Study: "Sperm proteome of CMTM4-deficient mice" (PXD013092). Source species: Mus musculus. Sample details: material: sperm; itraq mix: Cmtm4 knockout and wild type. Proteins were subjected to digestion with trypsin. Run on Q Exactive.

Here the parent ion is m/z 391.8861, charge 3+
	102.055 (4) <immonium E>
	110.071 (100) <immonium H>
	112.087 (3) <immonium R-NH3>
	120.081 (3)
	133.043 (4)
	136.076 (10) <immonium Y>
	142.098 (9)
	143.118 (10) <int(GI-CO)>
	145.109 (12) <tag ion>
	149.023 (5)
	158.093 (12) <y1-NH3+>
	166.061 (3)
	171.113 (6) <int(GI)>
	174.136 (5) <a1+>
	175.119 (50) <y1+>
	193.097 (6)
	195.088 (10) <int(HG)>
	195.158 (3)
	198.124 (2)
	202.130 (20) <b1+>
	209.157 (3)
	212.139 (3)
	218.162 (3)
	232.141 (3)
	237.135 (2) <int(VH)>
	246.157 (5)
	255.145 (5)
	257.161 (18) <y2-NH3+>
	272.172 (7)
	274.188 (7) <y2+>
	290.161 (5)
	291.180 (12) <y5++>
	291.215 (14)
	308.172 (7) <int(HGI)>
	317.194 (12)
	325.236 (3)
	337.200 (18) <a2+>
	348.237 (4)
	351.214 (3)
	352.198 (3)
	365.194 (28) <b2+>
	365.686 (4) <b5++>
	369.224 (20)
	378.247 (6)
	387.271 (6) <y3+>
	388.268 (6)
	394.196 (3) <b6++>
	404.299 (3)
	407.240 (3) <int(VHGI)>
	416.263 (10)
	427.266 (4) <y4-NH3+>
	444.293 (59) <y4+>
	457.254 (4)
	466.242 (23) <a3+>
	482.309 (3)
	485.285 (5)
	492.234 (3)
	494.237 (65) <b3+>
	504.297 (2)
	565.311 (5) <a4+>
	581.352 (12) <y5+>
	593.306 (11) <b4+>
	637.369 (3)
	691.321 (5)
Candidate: [iTRAQ4plex]-GYEVHGIVR (0.99)
Theoretical neutral mass: 1172.6424 Da
Explained intensity: 75%
Bonds covered: 8 of 8
Source protein: GDP-mannose 4,6 dehydratase (Gmds, Q8K0C9)
Location: 47-55
Species: Mus musculus
Neutral mass: 1172.636 Da
Order not fixed by the main ion series: none